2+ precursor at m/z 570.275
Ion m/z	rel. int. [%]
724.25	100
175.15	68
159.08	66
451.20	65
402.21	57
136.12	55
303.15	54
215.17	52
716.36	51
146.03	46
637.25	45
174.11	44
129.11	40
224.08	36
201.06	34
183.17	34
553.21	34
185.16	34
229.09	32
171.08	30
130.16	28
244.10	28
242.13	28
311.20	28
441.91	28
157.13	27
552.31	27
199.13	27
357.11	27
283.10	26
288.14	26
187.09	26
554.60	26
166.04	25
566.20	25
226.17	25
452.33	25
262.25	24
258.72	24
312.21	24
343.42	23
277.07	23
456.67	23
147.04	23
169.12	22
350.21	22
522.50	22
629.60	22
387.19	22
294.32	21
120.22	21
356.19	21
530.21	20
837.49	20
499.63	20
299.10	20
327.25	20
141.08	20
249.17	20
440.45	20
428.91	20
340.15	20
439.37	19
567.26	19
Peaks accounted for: 303.15 = y2 +RK, 229.09 = b2 +EV, 724.25 = b6, 837.49 = b7 +L, 129.11 = y1-H2O, 566.20 = y4-NH3, 201.06 = a2
Proposed peptide: EVNVDS[Phospho]LRK
Match confidence: fairly confident
Elemental formula: C44H79N14O19P
Matched intensity: 15%
Observed mass: 1138.535 Da
Residues whose order the peaks leave open: E1-V2, N3-S6, R8-K9

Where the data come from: Species of origin: Mus musculus. These spectra were measured on Orbitrap Fusion Lumos. Fragments were measured at unit resolution, so match them within 0.5 m/z.